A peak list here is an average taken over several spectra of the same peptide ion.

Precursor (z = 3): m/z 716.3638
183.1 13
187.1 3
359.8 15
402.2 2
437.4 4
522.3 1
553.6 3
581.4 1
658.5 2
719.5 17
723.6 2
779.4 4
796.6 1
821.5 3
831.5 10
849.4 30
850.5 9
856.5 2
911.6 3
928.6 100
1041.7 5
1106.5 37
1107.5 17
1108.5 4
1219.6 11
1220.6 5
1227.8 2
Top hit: LHAEPDDAAADLPLPALFDR (prob. 90%)
PTMs: none; Monoisotopic mass: 2146.0695 Da; Backbone bonds with an ion: 7 of 19
Marked peaks: {"359.8": "y6^2", "437.4": "y3", "821.5": "a8", "831.5": "y7", "849.4": "b8", "850.5": "b8 isotope", "911.6": "y8-NH3", "928.6": "y8", "1041.7": "y9", "1106.5": "b11", "1107.5": "b11 isotope", "1219.6": "b12", "1220.6": "b12 isotope", "1227.8": "y11"}

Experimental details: The biological source of the sample is Zea mays. The experiment used HCD for fragmentation. Fragments were measured at unit resolution, so match them within 0.5 m/z.